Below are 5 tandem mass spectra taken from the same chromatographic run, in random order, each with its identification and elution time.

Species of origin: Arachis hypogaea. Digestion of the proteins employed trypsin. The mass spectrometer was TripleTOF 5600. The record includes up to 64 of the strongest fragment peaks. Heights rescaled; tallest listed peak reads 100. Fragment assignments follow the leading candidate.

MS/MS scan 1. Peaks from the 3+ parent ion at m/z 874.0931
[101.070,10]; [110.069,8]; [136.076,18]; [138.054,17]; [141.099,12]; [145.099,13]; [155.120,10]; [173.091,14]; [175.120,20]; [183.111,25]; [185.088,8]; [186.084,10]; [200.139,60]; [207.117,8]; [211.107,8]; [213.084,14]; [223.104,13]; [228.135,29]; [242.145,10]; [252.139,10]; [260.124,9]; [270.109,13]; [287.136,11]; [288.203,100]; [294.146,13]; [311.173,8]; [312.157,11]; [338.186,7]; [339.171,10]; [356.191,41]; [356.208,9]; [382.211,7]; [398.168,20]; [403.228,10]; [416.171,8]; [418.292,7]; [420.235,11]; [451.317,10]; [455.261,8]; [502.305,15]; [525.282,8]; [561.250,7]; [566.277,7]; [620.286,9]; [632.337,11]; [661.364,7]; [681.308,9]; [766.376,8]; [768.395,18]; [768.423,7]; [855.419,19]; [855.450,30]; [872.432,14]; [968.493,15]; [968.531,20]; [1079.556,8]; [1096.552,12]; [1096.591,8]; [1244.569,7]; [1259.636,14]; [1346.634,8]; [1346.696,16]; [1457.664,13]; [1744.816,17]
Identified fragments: immonium Q 101.070; immonium H 110.069; immonium Y 136.076; internal-TA-CO 145.099; internal-TA 173.091; y1 175.120; a2 200.139; b2-NH3 211.107; b2 228.135; internal-TAS 260.124; internal-PDG 270.109; y2 288.203; b3-H2O 338.186; b3-NH3 339.171; b3 356.191; internal-PDGQ 398.168; y3 403.228; b4 455.261; y4 502.305; y13++ 766.376; y6 768.395; y7 855.419; y15++ 872.432; y8 968.531; y9-NH3 1079.556; y9 1096.591; y10 1259.636; y11 1346.696
Top candidate: NLQVTASYPDGQSYQLSHEVDLR
Conf.: firm
Retention time: 24.7 min

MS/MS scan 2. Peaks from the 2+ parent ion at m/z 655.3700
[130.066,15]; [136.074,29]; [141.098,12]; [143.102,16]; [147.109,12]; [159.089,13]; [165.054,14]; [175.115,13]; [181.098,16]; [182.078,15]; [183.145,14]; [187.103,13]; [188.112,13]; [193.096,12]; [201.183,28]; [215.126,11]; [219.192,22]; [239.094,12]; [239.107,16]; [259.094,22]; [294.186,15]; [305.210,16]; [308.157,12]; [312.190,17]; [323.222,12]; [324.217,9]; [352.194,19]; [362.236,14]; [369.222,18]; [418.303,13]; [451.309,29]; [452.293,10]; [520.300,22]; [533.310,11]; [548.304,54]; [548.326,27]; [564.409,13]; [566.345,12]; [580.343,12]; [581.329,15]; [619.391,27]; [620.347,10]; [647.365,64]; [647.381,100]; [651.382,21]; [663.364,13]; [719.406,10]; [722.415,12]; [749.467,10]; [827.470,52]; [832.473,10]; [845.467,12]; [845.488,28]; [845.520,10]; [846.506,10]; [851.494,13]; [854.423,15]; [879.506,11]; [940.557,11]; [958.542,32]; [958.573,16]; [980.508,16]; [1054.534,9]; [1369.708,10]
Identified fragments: immonium Y 136.074; immonium W 159.089; y1 182.078; y2 239.107; internal-PTL 312.190; b1 362.236; b2 548.304; a3 619.391; b3 647.381; y6 663.364; b5-H2O 827.470; b5 845.488; b6-H2O 940.557; b6 958.573
Top candidate: (itraq8)-GWVPTLLGY
Conf.: firm
Retention time: 53.6 min

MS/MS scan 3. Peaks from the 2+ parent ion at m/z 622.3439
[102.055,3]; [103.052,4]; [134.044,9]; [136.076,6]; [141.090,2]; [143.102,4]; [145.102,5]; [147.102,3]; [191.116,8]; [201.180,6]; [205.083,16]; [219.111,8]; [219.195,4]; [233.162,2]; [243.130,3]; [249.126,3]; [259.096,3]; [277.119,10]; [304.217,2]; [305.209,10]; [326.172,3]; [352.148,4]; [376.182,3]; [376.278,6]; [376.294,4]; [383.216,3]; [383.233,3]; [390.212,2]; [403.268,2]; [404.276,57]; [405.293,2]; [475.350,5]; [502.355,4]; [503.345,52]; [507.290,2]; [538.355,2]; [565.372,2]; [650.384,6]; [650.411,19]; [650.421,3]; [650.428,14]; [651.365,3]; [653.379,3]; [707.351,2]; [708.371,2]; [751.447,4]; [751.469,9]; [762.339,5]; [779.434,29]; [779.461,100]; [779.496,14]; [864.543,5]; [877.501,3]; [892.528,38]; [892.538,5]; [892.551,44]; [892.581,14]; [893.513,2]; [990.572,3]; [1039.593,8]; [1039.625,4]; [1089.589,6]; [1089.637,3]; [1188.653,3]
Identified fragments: immonium E 102.055; y1 134.044; y2 205.083; internal-FA 219.111; internal-FE 277.119; y3 352.148; b1 404.276; a2 475.350; b2 503.345; b3 650.421; a4 751.469; b4 779.461; b5 892.551; b6 1039.625
Top candidate: (itraq8)-VVFELFAD
Conf.: firm
Retention time: 57.0 min

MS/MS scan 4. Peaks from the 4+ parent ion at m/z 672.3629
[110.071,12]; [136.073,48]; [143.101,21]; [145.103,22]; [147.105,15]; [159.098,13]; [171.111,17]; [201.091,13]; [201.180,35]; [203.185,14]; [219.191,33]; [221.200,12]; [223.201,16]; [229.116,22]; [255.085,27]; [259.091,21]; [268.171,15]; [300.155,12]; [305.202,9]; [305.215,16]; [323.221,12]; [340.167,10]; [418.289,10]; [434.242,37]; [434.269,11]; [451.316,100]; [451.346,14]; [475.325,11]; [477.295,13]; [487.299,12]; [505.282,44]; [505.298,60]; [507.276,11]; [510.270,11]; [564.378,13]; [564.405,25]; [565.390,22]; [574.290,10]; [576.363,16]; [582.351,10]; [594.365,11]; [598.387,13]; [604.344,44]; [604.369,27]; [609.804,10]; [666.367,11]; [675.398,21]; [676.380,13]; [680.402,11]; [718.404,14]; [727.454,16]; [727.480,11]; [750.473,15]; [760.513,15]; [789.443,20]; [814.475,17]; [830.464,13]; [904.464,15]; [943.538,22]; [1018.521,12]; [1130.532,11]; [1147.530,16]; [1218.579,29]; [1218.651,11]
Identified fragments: immonium Y 136.073; internal-VAE 300.155; tag ion 305.215; y1 451.316; a2 477.295; b2 505.298; y2 564.405; a3 576.363; b3 604.369; b4 675.398; y3 727.454; b5 789.443; b6 904.464; y5 943.538; b7 1018.521; b8-NH3 1130.532; b9 1218.579
Top candidate: (itraq8)-EAVANN(deam)NEAIVAELESYLK(itraq8)
Conf.: good
Alternatives: (itraq8)-EAVANNN(deam)EAIVAELESYLK(itraq8) (speculative)
Same sequence; the site is what is uncertain.
Retention time: 54.9 min

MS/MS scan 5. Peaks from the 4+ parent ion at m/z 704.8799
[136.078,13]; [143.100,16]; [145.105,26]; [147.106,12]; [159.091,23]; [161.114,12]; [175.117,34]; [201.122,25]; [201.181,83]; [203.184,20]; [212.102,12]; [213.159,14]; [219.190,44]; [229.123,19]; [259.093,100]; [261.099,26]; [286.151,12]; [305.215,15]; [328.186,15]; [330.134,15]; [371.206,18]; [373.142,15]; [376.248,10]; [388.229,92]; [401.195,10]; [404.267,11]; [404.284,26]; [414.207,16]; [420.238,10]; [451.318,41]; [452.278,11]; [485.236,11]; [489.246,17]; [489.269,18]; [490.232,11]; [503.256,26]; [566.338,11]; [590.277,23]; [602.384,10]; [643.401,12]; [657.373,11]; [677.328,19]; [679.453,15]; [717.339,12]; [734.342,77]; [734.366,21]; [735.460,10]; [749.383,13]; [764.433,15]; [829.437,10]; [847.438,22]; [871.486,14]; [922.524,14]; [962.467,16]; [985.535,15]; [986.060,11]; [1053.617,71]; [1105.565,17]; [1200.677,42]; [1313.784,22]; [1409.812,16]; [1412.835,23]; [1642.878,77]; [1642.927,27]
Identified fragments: y1 175.117; internal-LVD 328.186; y4-NH3 371.206; y4 388.229; b2-NH3++ 404.267; internal-NDFL 490.232; y5 503.256; y7 677.328; y8 734.342; b8++ 764.433; y9 847.438; b10++ 871.486; y10 962.467; b12++ 985.535; b4 1053.617; b5 1200.677; b6 1313.784; b7 1412.835; b9 1642.878
Top candidate: (itraq8)-SK(itraq8)NDFLVDDVLDLGSSN(deam)GGVR
Conf.: firm
Retention time: 42.9 min